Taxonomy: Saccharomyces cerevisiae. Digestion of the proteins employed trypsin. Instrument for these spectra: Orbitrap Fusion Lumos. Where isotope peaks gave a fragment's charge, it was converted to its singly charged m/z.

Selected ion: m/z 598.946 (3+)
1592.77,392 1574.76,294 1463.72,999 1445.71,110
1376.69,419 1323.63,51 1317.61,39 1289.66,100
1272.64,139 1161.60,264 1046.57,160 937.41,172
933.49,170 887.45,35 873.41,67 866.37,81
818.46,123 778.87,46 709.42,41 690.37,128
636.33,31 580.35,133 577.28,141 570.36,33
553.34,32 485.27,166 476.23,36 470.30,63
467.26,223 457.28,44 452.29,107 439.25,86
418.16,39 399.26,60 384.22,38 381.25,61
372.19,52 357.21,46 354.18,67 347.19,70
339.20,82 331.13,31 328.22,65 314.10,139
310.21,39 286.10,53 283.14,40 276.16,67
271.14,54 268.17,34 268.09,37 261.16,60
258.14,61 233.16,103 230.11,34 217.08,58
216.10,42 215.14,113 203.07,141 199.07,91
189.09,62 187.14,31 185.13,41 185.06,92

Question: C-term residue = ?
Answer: Lysine, symbol K.

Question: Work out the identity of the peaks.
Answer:
b2-H2O: 185.06
int LT-CO: 187.14
int SE-CO: 189.09
int SE-H2O: 199.07
b2: 203.07
int LT: 215.14
int SQ: 216.10
int SE: 217.08
y2-H2O: 258.14
y2: 276.16
b3-H2O: 314.10
int SQD: 331.13
y3: 347.19
int LDK: 357.21
int SSQD: 418.16
int LDKL: 470.30
y4: 476.23
y5: 577.28
y11-H2O^2: 636.33
y6: 690.37
y7: 818.46
y8: 933.49
y9: 1046.57
y10: 1161.60
y11-NH3: 1272.64
y11: 1289.66
y12: 1376.69
y13-H2O: 1445.71
y13: 1463.72
y14-H2O: 1574.76
y14: 1592.77

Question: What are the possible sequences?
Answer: DSESSQDLDKLTEAEK, near certain, 99%

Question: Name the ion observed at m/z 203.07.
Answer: The m/z 203.07 peak is b2, meaning the first 2 residues (DS), charge 1+.